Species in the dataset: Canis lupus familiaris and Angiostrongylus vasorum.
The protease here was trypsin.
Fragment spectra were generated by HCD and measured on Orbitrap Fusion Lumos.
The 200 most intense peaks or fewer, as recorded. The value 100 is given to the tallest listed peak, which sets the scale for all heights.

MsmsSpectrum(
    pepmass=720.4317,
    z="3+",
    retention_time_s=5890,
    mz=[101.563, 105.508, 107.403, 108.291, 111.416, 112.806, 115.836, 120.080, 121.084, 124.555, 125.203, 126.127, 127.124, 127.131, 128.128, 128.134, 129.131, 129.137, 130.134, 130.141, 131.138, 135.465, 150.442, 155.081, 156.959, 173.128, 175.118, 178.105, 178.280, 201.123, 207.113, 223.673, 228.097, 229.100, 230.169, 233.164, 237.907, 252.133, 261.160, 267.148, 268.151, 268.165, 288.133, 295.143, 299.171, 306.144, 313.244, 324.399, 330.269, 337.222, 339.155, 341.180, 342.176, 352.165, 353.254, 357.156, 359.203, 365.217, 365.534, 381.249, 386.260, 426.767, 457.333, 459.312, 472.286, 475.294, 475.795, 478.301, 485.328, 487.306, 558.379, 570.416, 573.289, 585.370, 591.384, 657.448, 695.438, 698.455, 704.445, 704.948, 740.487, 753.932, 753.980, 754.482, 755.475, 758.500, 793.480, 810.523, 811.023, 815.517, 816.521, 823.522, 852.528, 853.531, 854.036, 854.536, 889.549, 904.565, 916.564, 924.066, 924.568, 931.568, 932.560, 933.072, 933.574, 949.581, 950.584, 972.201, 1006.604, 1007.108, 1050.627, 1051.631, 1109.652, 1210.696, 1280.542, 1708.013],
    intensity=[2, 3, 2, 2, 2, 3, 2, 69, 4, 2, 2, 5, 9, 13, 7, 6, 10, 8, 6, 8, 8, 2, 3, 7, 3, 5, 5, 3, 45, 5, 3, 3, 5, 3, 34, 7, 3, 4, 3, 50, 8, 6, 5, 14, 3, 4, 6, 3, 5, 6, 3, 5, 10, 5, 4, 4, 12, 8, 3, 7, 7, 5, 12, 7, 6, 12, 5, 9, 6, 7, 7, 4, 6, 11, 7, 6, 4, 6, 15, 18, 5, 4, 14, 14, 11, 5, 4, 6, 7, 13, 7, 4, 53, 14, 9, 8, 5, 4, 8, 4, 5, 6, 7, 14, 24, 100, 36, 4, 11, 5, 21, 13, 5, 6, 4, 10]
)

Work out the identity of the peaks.
120.080 imm. F; 121.084 imm. F 13C; 126.127 reporter ion; 127.124 reporter ion; 127.131 reporter ion; 128.128 reporter ion; 128.134 reporter ion; 129.131 reporter ion; 129.137 reporter ion; 130.134 reporter ion; 130.141 reporter ion; 131.138 reporter ion; 155.081 int PG; 173.128 int SI-CO; 175.118 y1; 201.123 int SI; 230.169 cleaved tag; 252.133 int PPG; 267.148 a2; 268.151 a2 13C; 268.165 int PGI; 288.133 int FGT-H2O; 295.143 b2; 306.144 int FGT; 342.176 y3-NH3; 352.165 b3; 359.203 y3; 365.217 int PPGI; 381.249 int PGIL; 426.767 y8²⁺; 457.333 int VK(tmt); 459.312 int K(tmt)T; 472.286 y4; 475.294 y9²⁺; 475.795 y9²⁺ 13C; 478.301 int PPGIL; 558.379 int VK(tmt)T; 570.416 int IVK(tmt); 585.370 y5; 591.384 int PPGILL; 657.448 int SIVK(tmt); 695.438 y11-H2O²⁺; 698.455 y6; 704.445 y11²⁺; 704.948 y11²⁺ 13C; 753.980 y12²⁺; 754.482 y12²⁺ 13C; 755.475 y7; 810.523 y13²⁺; 811.023 y13²⁺ 13C; 852.528 y8; 853.531 y8 13C; 854.536 y8 13C2; 904.565 y15²⁺; 924.066 y16-H2O²⁺; 924.568 y16-H2O²⁺ 13C; 931.568 y9-H2O; 932.560 y9-NH3; 933.072 y16²⁺; 933.574 y16²⁺ 13C; 949.581 y9; 950.584 y9 13C; 1006.604 y17²⁺; 1007.108 y17²⁺ 13C; 1050.627 y10; 1051.631 y10 13C; 1109.652 b8; 1210.696 b9

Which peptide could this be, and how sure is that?
1. FFGTSIVK(tmt)TPPGILLPSR (near certain, 99%)

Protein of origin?
Fibrinogen alpha chain (FGA, A0A8I3NBI4, Canis lupus), residues 565 to 582.

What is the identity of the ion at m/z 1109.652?
The m/z 1109.652 peak is b8, meaning the first 8 residues (FFGTSIVK), charge 1+.

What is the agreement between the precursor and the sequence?
The m/z calculates to 720.4312, so the error is +0.7 ppm.

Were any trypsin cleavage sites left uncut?
Cleavage was missed after K8, for a total of 1.